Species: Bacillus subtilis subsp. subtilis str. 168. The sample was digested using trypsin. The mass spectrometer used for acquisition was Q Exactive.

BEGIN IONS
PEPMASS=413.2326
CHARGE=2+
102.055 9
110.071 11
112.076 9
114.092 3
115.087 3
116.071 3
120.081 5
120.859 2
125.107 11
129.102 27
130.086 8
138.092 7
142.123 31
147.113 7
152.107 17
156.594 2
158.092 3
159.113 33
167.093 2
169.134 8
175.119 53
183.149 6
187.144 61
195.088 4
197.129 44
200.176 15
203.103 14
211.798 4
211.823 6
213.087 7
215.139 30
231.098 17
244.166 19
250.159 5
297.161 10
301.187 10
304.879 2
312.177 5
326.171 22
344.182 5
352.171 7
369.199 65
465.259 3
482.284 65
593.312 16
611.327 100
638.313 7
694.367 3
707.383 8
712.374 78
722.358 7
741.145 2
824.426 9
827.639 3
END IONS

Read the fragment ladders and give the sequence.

The 2+ precursor ion, m/z 413.2326, has neutral mass 824.451 Da.

Reading from the C-terminal end, the y series starts at water plus a proton (19.018):
y1 175.119: +156.101 = R
y2 312.177: +137.058 = H
y3 369.199: +57.022 = G
y4 482.284: +113.085 = L/I
y5 611.327: +129.043 = E
y6 712.374: +101.047 = T
How far from the last y ion to MH+? 113.08 = L/I

b ladder (N-terminus first), start = proton (1.007):
b2 215.139: +214.132 = a mass that would fit L/I + T
b3 344.182: +129.043 = E

It matches LTEIGHR, which is 824.450 Da by calculation. Telling L from I takes more than these masses.

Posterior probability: 99%
What each peak is: 175.119 [y1 +R], 312.177 [y2 +H], 369.199 [y3 +G], 482.284 [y4 +I], 611.327 [y5 +E], 712.374 [y6 +T], 215.139 [b2 +LT], 344.182 [b3 +E], 158.092 [y1-NH3], 352.171 [y3-NH3], 465.259 [y4-NH3], 593.312 [y5-H2O], 297.161 [y5-H2O++], 694.367 [y6-H2O], 197.129 [b2-H2O], 187.144 [a2], 167.093 [GH-CO internal], 195.088 [GH internal], 203.103 [TE-CO internal], 213.087 [TE-H2O internal], 231.098 [TE internal], 102.055 [E immonium], 110.071 [H immonium]